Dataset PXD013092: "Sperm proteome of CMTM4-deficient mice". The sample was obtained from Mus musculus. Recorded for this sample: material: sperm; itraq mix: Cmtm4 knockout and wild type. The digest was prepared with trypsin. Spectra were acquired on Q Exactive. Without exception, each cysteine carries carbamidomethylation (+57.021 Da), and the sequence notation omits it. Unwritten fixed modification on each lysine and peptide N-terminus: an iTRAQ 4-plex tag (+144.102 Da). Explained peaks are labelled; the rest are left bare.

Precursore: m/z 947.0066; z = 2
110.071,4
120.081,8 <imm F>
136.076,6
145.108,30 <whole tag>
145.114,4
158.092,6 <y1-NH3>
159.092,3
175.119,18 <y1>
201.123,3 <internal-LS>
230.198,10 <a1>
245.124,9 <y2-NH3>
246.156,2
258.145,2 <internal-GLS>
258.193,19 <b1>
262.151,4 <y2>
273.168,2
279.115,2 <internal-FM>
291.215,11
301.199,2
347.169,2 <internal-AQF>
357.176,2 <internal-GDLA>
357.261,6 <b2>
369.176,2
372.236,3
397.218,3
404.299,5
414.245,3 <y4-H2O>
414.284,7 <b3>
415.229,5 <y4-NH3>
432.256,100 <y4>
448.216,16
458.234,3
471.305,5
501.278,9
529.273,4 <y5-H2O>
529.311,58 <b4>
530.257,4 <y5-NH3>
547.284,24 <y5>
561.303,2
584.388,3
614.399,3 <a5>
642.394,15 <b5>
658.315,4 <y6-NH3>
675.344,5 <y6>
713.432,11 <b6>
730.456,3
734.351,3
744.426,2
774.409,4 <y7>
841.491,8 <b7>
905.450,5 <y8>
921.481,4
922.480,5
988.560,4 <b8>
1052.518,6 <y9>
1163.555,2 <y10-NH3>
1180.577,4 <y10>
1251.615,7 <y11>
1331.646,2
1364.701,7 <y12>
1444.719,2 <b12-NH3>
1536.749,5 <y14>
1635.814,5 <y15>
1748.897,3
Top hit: IVGDLAQFMVQN(+0.98)GLSR
Posterior probability: 0.99
Modifications: deamidation on N12
Elemental formula: C80[13C]3H137N22[15N]O25S
Share of listed intensity explained: 80%
Bond coverage: 14 of 15
Observed mass: 1891.999 Da